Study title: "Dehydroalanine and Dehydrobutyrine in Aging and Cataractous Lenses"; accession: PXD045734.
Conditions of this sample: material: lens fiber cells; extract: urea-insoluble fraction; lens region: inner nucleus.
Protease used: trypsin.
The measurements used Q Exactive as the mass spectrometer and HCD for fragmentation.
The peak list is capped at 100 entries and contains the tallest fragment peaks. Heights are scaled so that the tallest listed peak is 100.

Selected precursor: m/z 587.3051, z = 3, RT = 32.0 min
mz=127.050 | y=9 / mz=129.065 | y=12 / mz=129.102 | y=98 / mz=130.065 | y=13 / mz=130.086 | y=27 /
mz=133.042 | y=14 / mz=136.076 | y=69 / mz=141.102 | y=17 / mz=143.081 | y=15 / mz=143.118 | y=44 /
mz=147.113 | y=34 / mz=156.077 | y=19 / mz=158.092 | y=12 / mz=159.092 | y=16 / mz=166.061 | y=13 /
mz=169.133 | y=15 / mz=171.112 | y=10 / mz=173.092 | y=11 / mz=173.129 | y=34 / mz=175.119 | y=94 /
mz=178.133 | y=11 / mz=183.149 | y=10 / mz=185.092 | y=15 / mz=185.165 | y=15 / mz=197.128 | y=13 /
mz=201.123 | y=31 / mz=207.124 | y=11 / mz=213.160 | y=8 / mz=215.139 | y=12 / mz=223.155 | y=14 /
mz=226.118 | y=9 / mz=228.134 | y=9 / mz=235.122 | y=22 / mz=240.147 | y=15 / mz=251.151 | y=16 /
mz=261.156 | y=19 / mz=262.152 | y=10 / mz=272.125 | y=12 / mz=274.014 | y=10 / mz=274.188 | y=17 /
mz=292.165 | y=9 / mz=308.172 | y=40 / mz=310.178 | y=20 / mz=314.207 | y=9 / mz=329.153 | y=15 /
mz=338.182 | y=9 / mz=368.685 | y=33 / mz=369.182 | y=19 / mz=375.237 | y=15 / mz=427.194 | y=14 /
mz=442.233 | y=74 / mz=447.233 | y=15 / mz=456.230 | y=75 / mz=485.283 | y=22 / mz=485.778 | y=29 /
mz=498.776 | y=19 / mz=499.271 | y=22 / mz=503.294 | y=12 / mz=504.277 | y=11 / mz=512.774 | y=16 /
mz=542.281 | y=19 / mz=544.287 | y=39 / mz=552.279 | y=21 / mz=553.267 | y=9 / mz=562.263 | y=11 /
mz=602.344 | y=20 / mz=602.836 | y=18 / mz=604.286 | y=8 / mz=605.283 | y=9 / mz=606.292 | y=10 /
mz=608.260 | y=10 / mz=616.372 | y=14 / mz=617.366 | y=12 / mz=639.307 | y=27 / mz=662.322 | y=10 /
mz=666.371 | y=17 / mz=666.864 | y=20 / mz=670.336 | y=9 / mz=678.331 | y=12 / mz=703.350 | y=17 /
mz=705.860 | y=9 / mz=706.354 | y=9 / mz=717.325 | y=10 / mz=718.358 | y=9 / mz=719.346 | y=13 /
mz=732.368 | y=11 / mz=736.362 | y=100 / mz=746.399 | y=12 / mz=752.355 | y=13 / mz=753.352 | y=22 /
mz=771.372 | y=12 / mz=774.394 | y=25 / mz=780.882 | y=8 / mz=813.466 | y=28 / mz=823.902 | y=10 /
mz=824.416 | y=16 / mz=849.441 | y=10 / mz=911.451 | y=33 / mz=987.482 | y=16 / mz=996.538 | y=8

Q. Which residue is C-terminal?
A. Lysine [K].

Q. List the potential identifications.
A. LSSC(+57.02)RAVHLPSGGQYK
Chance of being right: 99%

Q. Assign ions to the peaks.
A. y7 (736.362) | y1-H2O (129.102) | b8++ (456.230) | immonium Y (136.076) | internal AVH (308.172) | y1 (147.113) | a2 (173.129) | y7++ (368.685) | b8 (911.451) | b2 (201.123) | y6 (639.307) | y1-NH3 (130.086) | b7 (774.394) | y5 (552.279) | y2 (310.178) | b9++ (512.774) | internal PSGGQ (427.194) | immonium C(cam) (133.042) | a7 (746.399) | y15++ (823.902) | y8 (849.441) | y7-H2O (718.358) | y2-H2O (292.165) | b5 (604.286)

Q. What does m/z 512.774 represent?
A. For m/z 512.774, the assignment is b9++: the first 9 residues (LSSCRAVHL), charge 2+.